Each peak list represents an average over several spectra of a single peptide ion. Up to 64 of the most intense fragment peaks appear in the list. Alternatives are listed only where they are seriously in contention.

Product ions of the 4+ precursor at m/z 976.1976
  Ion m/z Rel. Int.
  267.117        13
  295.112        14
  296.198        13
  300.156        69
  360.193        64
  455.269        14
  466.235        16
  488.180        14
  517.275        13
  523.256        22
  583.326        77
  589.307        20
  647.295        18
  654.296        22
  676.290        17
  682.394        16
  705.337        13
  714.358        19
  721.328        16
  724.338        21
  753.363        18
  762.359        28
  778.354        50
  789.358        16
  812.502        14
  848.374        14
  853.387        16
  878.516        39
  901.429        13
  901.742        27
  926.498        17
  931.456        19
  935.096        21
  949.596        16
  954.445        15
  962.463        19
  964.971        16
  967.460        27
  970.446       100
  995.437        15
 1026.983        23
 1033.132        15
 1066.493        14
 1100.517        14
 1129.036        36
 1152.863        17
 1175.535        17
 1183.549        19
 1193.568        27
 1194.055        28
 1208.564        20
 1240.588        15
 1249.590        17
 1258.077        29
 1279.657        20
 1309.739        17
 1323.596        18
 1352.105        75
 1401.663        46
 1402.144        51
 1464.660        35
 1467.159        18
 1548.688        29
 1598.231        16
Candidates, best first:
* GLEFPYVYMVGMEEGFLPHQSSIDEDNIDEERR: 0.99
PTMs: none; Elemental formula: C171H253N43O58S2; Calculated mass: 3900.7611 Da; Share of listed intensity explained: 49%; Cleavages seen: 17 of 32; Taxon: Escherichia coli
Assignments: 970.446 [y16²⁺] | 1352.105 [y23²⁺] | 300.156 [b3] | 360.193 [PYV internal] | 1129.036 [y19²⁺] | 1548.688 [y26²⁺] | 1258.077 [y21²⁺] | 1194.055 [y20²⁺+i] | 1193.568 [y20²⁺] | 901.742 [y23³⁺] | 1026.983 [y17²⁺] | 523.256 [PYVY internal] | 654.296 [PYVYM internal] | 589.307 [y4] | 931.456 [y7] | 753.363 [PYVYMV internal] | 1467.159 [y25²⁺] | 647.295 [y16³⁺] | 1323.596 [y22²⁺] | 1175.535 [y9] | 1598.231 [y27²⁺] | 853.387 [y14²⁺] | 789.358 [y13²⁺] | 466.235 [y7²⁺] | 295.112 [YM internal] | 1100.517 [b9] | 267.117 [YM-CO internal]

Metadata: Species of origin: Escherichia coli. Frag. method: HCD.